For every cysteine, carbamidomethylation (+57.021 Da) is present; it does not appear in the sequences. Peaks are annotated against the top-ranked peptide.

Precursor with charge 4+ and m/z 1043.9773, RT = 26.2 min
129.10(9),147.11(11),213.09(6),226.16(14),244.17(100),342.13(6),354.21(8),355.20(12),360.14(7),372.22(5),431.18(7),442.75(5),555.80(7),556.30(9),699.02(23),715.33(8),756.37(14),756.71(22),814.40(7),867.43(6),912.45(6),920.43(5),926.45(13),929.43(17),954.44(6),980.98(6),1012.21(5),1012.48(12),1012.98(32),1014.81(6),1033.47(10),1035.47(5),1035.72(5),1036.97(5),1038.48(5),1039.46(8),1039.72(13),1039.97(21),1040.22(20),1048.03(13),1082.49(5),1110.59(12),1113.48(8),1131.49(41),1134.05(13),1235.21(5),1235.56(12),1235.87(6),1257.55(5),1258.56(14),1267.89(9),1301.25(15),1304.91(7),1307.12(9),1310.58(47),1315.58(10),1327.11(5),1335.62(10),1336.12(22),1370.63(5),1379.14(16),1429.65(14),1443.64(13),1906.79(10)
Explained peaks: 147.11 -> y1+; 244.17 -> y2+; 372.22 -> y3+; 442.75 -> y7++; 1110.59 -> y9+; 555.80 -> y9++; 1048.03 -> y17++; 699.02 -> y17+++; 1134.05 -> y19++; 756.37 -> y19+++; 1307.12 -> y23++; 1335.62 -> y24++; 1379.14 -> y25++; 1429.65 -> y26++; 1014.81 -> y28+++; 360.14 -> b3+; 431.18 -> b4+; 715.33 -> b6+; 814.40 -> b7+; 929.43 -> b8+; 1131.49 -> b10+; 1315.58 -> b12+; 1906.79 -> b19+; 1267.89 -> b35+++; 1310.58 -> b36+++; 129.10 -> y1-H2O+; 226.16 -> y2-H2O+; 354.21 -> y3-H2O+; 355.20 -> y3-NH3+; 1327.11 -> y24-NH3++; 1370.63 -> y25-NH3++; 213.09 -> b2-H2O+; 342.13 -> b3-H2O+; 1113.48 -> b10-H2O+; 1039.72 -> parent-NH3++++; 556.30 -> y9++ 13C; 756.71 -> y19+++ 13C; 1039.97 -> parent-NH3++++ 13C; 1040.22 -> parent-NH3++++ 13C2; 1336.12 -> y24++ 13C
Leading candidate: (ac)-STEAQRVDDSPSTSGGSSDGDQRESVQQEPEREQVQPK
ID confidence: 0.90
Modified residues: acetylation on the N-terminus; Explained intensity: 74%; Protein: Ubiquitin-conjugating enzyme E2 E2 (UBE2E2, Q96LR5); Stretches of unproven order: S1-E3, Q5-R6, D9-S10, P11-S12, G16-D19, G20-D21, Q22-E29, P30-E31, R32-V35

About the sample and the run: Organism of origin: Homo sapiens. The protease here was trypsin. Spectra were acquired by HCD fragmentation.